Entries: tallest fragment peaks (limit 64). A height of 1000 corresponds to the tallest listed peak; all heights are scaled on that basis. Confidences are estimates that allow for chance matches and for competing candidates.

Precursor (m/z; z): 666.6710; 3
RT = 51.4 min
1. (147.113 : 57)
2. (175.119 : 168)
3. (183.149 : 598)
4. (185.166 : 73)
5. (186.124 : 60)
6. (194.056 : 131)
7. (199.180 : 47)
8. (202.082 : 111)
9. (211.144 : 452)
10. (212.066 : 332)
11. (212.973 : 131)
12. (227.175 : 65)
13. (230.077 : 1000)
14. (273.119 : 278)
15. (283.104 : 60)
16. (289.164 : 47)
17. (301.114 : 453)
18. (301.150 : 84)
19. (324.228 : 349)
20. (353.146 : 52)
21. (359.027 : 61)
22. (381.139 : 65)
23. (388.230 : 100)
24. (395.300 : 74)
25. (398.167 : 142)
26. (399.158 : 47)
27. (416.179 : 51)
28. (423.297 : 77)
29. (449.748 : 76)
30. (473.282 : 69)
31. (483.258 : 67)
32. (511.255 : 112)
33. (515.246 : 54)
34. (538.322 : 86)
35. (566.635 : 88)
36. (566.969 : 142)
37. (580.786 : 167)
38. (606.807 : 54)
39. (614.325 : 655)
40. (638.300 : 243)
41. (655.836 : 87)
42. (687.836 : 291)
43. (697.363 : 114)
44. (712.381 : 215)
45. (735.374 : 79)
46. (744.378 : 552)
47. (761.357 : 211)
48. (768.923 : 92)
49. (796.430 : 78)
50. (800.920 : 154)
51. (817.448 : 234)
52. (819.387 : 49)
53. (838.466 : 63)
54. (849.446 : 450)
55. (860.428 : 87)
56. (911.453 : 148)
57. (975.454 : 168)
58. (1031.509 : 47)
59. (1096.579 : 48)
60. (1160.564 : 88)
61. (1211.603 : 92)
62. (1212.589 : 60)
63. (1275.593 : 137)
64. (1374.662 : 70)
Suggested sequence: (+27.99)-SNAPILVDGKDVM(+15.99)PEVNR (highly likely)
Modifications: formylation on the N-terminus and oxidation on M13
Error: +1.2 ppm
Bonds covered: 14 of 17
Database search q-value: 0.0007
From protein: Glucose-6-phosphate isomerase (GPI, Q3ZBD7)
Location: 107-124
Observed mass: 1996.991 Da
Residues whose order the peaks leave open: S1-N2, G9-K10, P14-E15
Peaks accounted for: y1 = 175.119; y2 = 289.164; y3 = 388.230; y5 = 614.325; y6 = 761.357; y7 = 860.428; y8 = 975.454; y10 = 1160.564; y10²⁺ = 580.786; y11 = 1275.593; y11²⁺ = 638.300; y12 = 1374.662; y12²⁺ = 687.836; y13²⁺ = 744.378; y14²⁺ = 800.920; y15²⁺ = 849.446; y15³⁺ = 566.635; b2 = 230.077; b3 = 301.114; b4 = 398.167; b5 = 511.255; y6-CH4SO = 697.363; y7-CH4SO = 796.430; y8-CH4SO = 911.453; y10-CH4SO = 1096.579; y11-CH4SO = 1211.603; y12-CH4SO²⁺ = 655.836; y13-CH4SO²⁺ = 712.381; y13-H2O²⁺ = 735.374; y14-CH4SO²⁺ = 768.923; y15-CH4SO²⁺ = 817.448; b2-H2O = 212.066; b3-H2O = 283.104; b4-NH3 = 381.139; a2 = 202.082; a3 = 273.119; a5 = 483.258; PI-CO internal = 183.149; GK internal = 186.124; IL-CO internal = 199.180; PI internal = 211.144; IL internal = 227.175; DGK internal = 301.150; PIL internal = 324.228; DGKD internal = 416.179; PILV internal = 423.297; PILVD internal = 538.322; y15³⁺ isotope = 566.969

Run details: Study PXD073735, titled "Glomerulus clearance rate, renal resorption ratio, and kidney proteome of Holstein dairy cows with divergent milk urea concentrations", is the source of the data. The sample originates from Bos taurus. The study asks why Holstein dairy cows with high milk urea concentrations have lower renal clearance of urea, uric acid and creatinine. It compares renal clearance and the kidney cortex and medulla proteome of 9 high-milk-urea cows with 9 low-milk-urea cows kept on the same diet. Sample conditions: strain: German Holstein; material: kidney cortex and medulla; medium: total mixed ration, 15% crude protein. Enzymatic digestion was performed using trypsin. What were the spectra measured on? Q Exactive HF.